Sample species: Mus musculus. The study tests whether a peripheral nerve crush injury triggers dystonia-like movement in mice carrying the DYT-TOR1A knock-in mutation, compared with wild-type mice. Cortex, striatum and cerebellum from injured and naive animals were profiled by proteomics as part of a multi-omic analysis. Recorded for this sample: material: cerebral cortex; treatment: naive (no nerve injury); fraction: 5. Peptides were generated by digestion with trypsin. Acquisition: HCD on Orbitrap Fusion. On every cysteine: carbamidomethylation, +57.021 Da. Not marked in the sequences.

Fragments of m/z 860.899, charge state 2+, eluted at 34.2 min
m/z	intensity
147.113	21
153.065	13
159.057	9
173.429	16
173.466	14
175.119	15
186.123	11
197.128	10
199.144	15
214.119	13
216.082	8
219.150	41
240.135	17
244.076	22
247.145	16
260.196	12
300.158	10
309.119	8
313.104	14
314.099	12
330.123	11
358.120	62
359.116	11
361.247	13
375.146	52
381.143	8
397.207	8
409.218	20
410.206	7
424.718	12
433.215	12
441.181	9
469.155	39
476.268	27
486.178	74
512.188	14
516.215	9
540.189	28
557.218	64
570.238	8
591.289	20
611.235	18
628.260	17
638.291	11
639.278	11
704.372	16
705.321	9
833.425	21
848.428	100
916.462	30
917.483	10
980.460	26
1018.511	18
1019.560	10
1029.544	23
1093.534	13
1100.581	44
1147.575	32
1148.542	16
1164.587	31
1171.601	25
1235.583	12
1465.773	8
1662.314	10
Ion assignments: 147.113 y1 +K, 260.196 y2 +L, 361.247 y3 +T, 476.268 y4 +D, 591.289 y5 +D, 704.372 y6 +L, 833.425 y7 +E, 980.460 y8 +M(+15.99), 1093.534 y9 +I, 1164.587 y10 +A, 244.076 b2 +(+26.02)-CG, 358.120 b3 +N, 486.178 b4 +Q, 557.218 b5 +A, 628.260 b6 +A, 916.462 y8-64, 1029.544 y9-64, 1100.581 y10-64, 1147.575 y10-17, 469.155 b4-17, 540.189 b5-17, 611.235 b6-17, 159.057 a1, 216.082 a2, 330.123 a3
Possible sequences: {"(+26.02)-CGNQAAIM(+15.99)ELDDTLK": "90%"}
Cleavages seen: 13 of 14
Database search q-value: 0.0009
Neutral mass: 1719.783 Da